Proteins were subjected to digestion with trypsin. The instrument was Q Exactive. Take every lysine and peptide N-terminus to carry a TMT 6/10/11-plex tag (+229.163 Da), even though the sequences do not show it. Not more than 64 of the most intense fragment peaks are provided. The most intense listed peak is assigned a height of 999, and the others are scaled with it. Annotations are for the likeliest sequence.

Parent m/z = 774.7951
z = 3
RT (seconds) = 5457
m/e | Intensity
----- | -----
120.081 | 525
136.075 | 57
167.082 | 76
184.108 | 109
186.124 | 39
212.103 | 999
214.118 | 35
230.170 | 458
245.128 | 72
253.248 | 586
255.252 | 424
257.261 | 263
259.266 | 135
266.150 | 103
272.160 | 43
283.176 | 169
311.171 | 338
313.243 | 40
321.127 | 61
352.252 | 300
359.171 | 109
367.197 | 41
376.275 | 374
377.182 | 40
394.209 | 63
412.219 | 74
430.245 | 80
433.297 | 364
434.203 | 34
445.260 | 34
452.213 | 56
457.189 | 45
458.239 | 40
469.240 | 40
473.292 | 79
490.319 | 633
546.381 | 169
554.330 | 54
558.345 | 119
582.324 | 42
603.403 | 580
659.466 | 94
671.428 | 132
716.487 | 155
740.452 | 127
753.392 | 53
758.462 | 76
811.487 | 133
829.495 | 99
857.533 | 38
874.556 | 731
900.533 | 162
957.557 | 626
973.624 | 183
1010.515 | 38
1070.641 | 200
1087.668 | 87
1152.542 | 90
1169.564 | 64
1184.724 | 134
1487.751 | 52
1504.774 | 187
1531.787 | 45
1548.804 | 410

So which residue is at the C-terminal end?
Lysine (K)

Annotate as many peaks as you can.
136.075 imm Y
230.170 whole tag
272.160 internal-ISA
376.275 y1
433.297 y2
445.260 b2
546.381 y3
558.345 b3
659.466 y4
671.428 b4
740.452 b5-H2O
758.462 b5
811.487 b6-H2O
829.495 b6
900.533 b7
957.557 b8
1070.641 b9

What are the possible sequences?
NTLISAAGIIESTYLLGK
Probability correct: 0.99

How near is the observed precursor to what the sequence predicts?
Calculated m/z 774.7943 implies an error of +1.0 ppm.

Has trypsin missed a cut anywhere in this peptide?
The peptide contains none.

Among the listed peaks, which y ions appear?
y1, y2, y3 and y4.